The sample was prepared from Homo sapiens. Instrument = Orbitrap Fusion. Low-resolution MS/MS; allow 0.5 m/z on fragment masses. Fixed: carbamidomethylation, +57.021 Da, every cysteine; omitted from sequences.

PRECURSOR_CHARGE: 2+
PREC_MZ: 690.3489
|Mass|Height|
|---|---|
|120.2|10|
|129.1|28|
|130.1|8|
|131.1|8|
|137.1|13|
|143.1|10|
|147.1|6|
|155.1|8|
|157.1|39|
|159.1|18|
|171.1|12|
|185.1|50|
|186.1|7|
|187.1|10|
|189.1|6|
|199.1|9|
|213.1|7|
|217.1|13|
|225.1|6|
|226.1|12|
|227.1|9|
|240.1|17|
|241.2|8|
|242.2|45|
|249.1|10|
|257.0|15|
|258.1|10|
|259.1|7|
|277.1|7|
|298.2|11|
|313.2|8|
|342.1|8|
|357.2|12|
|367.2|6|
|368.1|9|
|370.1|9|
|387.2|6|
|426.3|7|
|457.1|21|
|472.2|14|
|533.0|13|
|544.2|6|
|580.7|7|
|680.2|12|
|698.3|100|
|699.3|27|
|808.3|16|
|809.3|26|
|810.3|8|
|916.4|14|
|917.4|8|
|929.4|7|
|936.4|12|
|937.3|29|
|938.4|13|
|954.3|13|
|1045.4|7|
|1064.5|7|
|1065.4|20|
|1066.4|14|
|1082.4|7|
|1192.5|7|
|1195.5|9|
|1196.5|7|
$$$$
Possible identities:
1. ALLQQQPEDDSK(+8) 99%
Modified residues: a heavy SILAC label on K12; Formula: C51[13C]6H94N14[15N]2O23; From protein: Signal recognition particle subunit SRP68 (SRP68, Q9UHB9); Position in protein: 405-416; Neutral mass: 1378.683 Da; Residues whose order the peaks leave open: A1-L2, P7-E8
Marked peaks: 137.1 = y1-18; 155.1 = y1; 157.1 = a2; 185.1 = b2; 225.1 = y2-17; 242.2 = y2; 298.2 = b3; 357.2 = y3; 426.3 = b4; 472.2 = y4; 698.3 = y6; 699.3 = y6 13C; 808.3 = y7-18; 809.3 = y7-17; 810.3 = y7-17 13C; 936.4 = y8-18; 954.3 = y8; 1064.5 = y9-18; 1065.4 = y9-17; 1066.4 = y9-17 13C; 1082.4 = y9; 1195.5 = y10; 1196.5 = y10 13C